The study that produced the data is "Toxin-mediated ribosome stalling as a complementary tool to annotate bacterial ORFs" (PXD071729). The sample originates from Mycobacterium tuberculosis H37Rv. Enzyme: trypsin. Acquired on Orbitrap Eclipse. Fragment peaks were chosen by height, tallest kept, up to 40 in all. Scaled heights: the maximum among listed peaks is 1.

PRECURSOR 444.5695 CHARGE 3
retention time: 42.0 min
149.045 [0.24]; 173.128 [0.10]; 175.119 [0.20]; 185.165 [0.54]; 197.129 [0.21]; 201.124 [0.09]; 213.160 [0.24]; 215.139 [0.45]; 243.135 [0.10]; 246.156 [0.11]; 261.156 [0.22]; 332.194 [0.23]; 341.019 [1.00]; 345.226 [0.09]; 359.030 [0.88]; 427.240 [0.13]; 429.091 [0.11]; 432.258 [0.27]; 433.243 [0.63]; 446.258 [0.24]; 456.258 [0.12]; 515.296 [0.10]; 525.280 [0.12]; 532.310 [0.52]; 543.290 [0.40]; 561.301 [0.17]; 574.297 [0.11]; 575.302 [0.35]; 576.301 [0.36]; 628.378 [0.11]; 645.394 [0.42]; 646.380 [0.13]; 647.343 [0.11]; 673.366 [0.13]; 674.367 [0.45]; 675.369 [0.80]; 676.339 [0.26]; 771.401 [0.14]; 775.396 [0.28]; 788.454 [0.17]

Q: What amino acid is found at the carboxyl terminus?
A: Arginine (R)

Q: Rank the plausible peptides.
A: ARVESIDESVAR
ID confidence: secure, 99%

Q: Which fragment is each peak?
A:
175.119	y1
246.156	y2
345.226	y3
432.258	y4
456.258	b4
515.296	a5
525.280	b5-H2O
543.290	b5
561.301	y5
771.401	b7
Probably mixed in: EIIVTAGGK [z=2] - b2 243.135, y3 261.156, y4 332.194, y5 433.243, y6 532.310, y7 645.394